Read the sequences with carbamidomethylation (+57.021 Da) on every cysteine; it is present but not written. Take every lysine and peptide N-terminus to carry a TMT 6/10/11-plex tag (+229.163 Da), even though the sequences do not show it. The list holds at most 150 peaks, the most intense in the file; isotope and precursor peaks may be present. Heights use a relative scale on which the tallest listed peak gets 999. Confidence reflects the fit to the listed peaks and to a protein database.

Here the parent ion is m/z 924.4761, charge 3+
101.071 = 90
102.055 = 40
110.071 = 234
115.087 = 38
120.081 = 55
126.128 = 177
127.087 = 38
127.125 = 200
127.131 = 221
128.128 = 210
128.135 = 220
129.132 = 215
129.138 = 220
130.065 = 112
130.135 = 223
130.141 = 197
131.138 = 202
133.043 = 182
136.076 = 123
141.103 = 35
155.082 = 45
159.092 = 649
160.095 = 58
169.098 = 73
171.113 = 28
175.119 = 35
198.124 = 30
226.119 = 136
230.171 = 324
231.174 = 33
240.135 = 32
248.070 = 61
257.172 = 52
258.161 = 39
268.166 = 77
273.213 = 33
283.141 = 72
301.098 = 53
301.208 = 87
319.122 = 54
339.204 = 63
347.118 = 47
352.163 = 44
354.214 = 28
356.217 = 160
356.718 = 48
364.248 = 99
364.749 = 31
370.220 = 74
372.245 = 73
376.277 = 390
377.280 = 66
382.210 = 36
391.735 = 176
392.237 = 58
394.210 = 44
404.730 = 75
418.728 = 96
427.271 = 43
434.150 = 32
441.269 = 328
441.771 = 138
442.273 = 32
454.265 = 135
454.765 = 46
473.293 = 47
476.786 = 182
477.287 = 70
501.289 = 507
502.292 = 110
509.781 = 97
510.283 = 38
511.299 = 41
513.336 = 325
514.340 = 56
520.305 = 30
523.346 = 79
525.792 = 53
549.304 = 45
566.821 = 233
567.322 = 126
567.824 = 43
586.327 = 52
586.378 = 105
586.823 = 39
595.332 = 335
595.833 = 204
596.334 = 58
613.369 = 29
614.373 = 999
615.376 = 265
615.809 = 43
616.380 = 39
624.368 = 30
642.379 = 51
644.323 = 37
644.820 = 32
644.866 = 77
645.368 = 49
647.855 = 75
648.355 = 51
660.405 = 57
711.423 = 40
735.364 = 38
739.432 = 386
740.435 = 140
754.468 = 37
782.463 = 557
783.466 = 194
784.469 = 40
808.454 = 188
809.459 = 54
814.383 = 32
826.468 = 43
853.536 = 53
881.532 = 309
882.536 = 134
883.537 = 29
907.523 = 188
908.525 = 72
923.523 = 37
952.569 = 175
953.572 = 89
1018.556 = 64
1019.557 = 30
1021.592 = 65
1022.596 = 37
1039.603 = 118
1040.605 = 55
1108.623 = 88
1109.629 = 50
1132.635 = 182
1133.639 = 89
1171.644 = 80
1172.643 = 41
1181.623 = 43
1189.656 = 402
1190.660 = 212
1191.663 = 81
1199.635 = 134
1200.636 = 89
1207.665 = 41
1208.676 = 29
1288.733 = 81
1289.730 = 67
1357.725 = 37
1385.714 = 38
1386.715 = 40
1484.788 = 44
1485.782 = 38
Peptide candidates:
1. AAEIPAVASCWVGPQVS[Phospho]PEHK (0.99)
Theoretical neutral mass: 2770.3919 Da; Matched intensity: 81%; Cleavages seen: 17 of 20; Protein match: Serine/arginine repetitive matrix 2 (Srrm2, A0A8I6A2Y2); Location: 1255-1275; Protein's organism: Rattus norvegicus; Order not fixed by the main ion series: P14-S17
Fragment annotation: b4 614.37 | immonium W 159.09 | b6 782.46 | b3 501.29 | y9-98 1189.66 | y1 376.28 | y4 739.43 | y9-98^2 595.33 | y2 513.34 | cleaved tag 230.17 | b7 881.53 | b4+i 615.38 | immonium H 110.07 | y8-98^2 566.82 | tag reporter 130.14 | tag reporter 127.13 | tag reporter 128.14 | tag reporter 129.14 | tag reporter 129.13 | y9-98+i 1190.66 | tag reporter 128.13 | y9-98^2+i 595.83 | tag reporter 131.14 | tag reporter 127.13 | tag reporter 130.14 | b6+i 783.47 | y5-98 808.45 | y6-98 907.52 | immonium C(cam) 133.04 | y8-98 1132.64 | tag reporter 126.13 | b8 952.57 | y4+i 740.44 | PQ internal 226.12 | y6-98^2 454.27 | b10 1199.64 | b7+i 882.54 | y8-98^2+i 567.32 | b9 1039.60 | b3+i 502.29 | a4 586.38 | immonium Q 101.07 | y8-98+i 1133.64 | b10+i 1200.64 | b8+i 953.57 | b1 301.21 | y9-98+2i 1191.66 | y10-98 1288.73 | a10 1171.64 | PAV internal 268.17 | y10-98^2 644.87 | y5-98^2 404.73 | y4^2 370.22 | PA internal 169.10 | b2 372.25 | y6-98+i 908.53 | GPQ internal 283.14 | y10-98+i 1289.73 | y1+i 377.28 | b9-18 1021.59 | PAVA internal 339.20 | SC internal 248.07 | immonium W+i 160.10 | y9-98^2+2i 596.33 | y2+i 514.34 | b9+i 1040.61 | CW-28 internal 319.12 | y5-98+i 809.46 | a7 853.54 | y2^2 257.17 | y3 642.38 | y10-98^2+i 645.37 | a3 473.29 | CW internal 347.12 | y6-98^2+i 454.77 | GP internal 155.08 | b12 1484.79 | b10-18 1181.62 | y8-98^2+2i 567.82 | y8^2 615.81 | a10+i 1172.64 | immonium E 102.06 | b5 711.42 | b6+2i 784.47 | b11+i 1386.72 | b4+2i 616.38 | GP-28 internal 127.09 | b12+i 1485.78 | b11 1385.71 | y9^2 644.32 | b9-18+i 1022.60 | a11 1357.73 | a6 754.47 | VGPQ internal 382.21 | PA-28 internal 141.10 | a1 273.21 | cleaved tag+i 231.17 | SCW internal 434.15 | y9^2+i 644.82 | y3-18 624.37 | PQ-28 internal 198.12 | b7+2i 883.54 | AV internal 171.11

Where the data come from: The biological material was derived from Rattus norvegicus. Proteins were proteolysed with trypsin. The measurements were made on LTQ Orbitrap Elite.